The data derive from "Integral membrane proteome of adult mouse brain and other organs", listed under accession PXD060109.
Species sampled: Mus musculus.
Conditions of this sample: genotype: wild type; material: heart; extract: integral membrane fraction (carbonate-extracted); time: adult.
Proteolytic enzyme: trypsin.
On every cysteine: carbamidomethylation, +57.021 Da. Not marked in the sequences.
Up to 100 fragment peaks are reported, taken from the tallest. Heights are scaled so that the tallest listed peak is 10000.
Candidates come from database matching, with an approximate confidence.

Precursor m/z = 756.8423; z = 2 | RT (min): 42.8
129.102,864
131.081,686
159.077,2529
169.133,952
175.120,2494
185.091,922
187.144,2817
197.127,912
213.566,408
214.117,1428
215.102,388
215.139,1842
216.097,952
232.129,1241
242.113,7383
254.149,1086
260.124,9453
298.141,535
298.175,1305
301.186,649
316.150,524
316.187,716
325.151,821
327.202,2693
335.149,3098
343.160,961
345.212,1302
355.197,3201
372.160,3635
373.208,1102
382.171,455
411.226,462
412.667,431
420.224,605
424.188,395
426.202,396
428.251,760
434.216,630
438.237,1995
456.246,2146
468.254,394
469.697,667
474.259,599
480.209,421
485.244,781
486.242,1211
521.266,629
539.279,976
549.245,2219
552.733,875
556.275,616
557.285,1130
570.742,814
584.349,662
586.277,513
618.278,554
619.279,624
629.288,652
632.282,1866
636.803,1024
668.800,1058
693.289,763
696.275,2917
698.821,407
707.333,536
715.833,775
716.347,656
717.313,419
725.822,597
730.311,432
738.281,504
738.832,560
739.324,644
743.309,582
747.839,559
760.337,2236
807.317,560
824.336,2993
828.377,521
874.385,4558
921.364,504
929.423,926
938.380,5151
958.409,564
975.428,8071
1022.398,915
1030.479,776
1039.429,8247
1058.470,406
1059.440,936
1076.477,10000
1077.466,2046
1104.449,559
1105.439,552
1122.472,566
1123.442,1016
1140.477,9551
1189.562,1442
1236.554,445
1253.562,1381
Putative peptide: TGTLTTNQM(+15.99)S(+27.99)VCR
Chance of being right: 90%
Also possible: none found
Chemical formula: C58H101N19O24S2; Share of listed intensity explained: 71%; Cleavages seen: 11 of 12; Neutral mass: 1511.670 Da; Stretches of unproven order: T1-G2
Labelled peaks:
* 131.081 = a2
* 159.077 = b2
* 175.120 = y1
* 187.144 = int. TL-CO
* 197.127 = int. TL-H2O
* 215.102 = int. S(+27.99)V
* 215.139 = int. TL
* 216.097 = int. TN
* 232.129 = a3
* 242.113 = b3-H2O
* 260.124 = b3
* 298.175 = int. TLT-H2O
* 316.187 = int. TLT
* 335.149 = y2
* 345.212 = a4
* 355.197 = b4-H2O
* 373.208 = b4
* 434.216 = y3
* 456.246 = b5-H2O
* 469.697 = y7(2+)
* 474.259 = b5
* 549.245 = y4
* 570.742 = y9(2+)
* 618.278 = y10-H2O(2+)
* 632.282 = y5-CH4SO
* 668.800 = y11-H2O(2+)
* 696.275 = y5
* 747.839 = precursor-H2O(2+)
* 760.337 = y6-CH4SO
* 807.317 = y6-NH3
* 824.336 = y6
* 874.385 = y7-CH4SO
* 938.380 = y7
* 975.428 = y8-CH4SO
* 1022.398 = y8-NH3
* 1039.429 = y8
* 1076.477 = y9-CH4SO
* 1122.472 = y9-H2O
* 1123.442 = y9-NH3
* 1140.477 = y9
* 1189.562 = y10-CH4SO
* 1253.562 = y10